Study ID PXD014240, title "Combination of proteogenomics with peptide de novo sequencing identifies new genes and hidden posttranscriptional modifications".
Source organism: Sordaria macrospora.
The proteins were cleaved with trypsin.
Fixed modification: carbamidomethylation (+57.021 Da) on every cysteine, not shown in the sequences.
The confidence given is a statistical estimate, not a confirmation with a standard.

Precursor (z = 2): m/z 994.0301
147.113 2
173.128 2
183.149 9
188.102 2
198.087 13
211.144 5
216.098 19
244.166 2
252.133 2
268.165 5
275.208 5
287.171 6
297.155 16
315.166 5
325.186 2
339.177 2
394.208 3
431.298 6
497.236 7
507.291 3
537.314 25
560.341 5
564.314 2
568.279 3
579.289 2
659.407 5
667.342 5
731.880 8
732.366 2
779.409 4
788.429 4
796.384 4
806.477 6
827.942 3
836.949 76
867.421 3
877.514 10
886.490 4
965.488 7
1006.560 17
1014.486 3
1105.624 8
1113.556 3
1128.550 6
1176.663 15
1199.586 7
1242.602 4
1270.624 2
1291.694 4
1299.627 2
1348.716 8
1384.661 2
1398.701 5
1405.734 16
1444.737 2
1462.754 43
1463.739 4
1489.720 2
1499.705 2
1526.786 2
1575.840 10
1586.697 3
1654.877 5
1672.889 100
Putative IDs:
* GGTVPLGGGDAVEAFVEGVKK (near certain)
Mods: none; Monoisotopic mass: 1986.0422 Da; Error: +1.7 ppm; Intensity explained: 81%; Backbone bonds with an ion: 17 of 20; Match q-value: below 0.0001; Residues the ladder does not order: G1-T3, G18-V19
Marked peaks:
147.113 → y1
183.149 → internal PL-CO
188.102 → a3
198.087 → b3-H2O
211.144 → internal PL
216.098 → b3
268.165 → internal PLG
275.208 → y2
287.171 → a4
297.155 → b4-H2O
315.166 → b4
325.186 → internal PLGG
394.208 → b5-H2O
431.298 → y4
497.236 → internal PLGGGD
507.291 → b6-H2O
560.341 → y5
564.314 → b7-H2O
659.407 → y6
731.880 → y15++
788.429 → y16++
806.477 → y7
827.942 → y17-H2O++
836.949 → y17++
877.514 → y8
886.490 → y18++
1006.560 → y9
1105.624 → y10
1176.663 → y11
1291.694 → y12
1348.716 → y13
1405.734 → y14
1444.737 → y15-H2O
1462.754 → y15
1575.840 → y16
1654.877 → y17-H2O
1672.889 → y17